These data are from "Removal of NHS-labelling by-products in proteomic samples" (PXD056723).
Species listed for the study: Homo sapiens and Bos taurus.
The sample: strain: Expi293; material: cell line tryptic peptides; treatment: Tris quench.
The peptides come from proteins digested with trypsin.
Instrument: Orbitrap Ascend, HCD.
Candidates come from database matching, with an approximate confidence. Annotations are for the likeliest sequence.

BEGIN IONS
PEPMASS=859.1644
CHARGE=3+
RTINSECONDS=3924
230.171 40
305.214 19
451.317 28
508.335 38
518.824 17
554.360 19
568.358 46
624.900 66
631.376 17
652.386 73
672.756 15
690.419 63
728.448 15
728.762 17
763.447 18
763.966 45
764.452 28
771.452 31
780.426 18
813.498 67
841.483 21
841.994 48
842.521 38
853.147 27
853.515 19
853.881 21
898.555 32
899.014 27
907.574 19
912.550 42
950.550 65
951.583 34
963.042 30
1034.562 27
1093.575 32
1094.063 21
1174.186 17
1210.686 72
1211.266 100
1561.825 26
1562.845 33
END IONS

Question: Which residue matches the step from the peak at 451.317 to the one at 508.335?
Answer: The gap is 57.018, which matches glycine (G), residue mass 57.021.

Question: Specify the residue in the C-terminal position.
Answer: Lysine, symbol K.

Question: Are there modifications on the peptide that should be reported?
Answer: Yes. Reportable: a TMTpro tag on the N-terminus, a TMTpro tag on K2 and a TMTpro tag on K16.

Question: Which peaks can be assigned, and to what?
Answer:
652.39  y4
813.50  b9++
624.90  b6++
950.55  y7
690.42  b7++
841.99  b10++
568.36  b5++
763.97  b8++
508.34  y2
898.56  b11++
451.32  y1
305.21  whole tag
853.52  precursor-NH3+++
518.82  b4++

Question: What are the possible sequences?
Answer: (tmtpro)-GK(tmtpro)QNVIMFVGLQGSGK(tmtpro) (probable)

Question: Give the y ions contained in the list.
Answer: y1, y2, y4 and y7.

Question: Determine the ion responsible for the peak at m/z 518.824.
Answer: What appears at m/z 518.824 is b4++, namely the first 4 residues (GKQN), charge 2+.

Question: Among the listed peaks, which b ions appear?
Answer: b4, b5, b6, b7, b8, b9, b10 and b11.